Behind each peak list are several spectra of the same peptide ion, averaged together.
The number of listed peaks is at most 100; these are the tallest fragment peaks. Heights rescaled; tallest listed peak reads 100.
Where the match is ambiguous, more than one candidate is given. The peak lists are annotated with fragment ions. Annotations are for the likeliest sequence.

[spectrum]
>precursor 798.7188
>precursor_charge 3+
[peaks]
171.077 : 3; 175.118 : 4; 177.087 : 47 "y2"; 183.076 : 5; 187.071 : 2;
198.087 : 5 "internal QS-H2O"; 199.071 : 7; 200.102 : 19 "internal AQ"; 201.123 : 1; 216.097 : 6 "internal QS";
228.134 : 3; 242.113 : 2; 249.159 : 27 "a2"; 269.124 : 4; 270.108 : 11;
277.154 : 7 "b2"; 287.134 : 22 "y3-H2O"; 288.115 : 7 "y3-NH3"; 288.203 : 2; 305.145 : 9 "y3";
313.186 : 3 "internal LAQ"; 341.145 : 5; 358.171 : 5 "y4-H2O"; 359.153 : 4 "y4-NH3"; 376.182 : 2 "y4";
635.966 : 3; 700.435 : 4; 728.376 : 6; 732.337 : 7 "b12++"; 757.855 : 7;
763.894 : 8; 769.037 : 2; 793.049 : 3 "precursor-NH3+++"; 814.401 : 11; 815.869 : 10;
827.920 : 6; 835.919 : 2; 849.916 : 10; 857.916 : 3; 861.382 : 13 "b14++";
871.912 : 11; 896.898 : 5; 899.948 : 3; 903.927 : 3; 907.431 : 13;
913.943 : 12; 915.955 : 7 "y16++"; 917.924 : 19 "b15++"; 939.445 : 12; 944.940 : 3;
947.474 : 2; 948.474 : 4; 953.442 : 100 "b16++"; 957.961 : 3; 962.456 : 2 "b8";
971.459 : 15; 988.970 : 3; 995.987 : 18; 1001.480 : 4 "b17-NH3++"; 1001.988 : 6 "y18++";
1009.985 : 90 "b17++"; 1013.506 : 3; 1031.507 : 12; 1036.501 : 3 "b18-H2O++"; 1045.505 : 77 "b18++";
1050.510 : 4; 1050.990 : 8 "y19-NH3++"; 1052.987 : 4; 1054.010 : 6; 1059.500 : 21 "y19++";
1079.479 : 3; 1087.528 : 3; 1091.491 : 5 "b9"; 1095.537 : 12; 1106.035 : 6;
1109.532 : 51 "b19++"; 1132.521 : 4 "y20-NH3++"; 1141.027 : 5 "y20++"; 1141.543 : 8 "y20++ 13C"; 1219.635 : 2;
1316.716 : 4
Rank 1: LYN[Deamidated]GDERIETRDEELALAQSA
Assignment confidence: confident
Formula: C100H160N28O40
Share of listed intensity explained: 68%
Protein: Sulfate/thiosulfate import ATP-binding protein CysA (cysA, P16676)
Organism: Escherichia coli
Residues whose order the peaks leave open: G4-D5, E6-I8, T10-D12, S20-A21

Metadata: The origin of the sample is Escherichia coli. Fragmentation mode: HCD.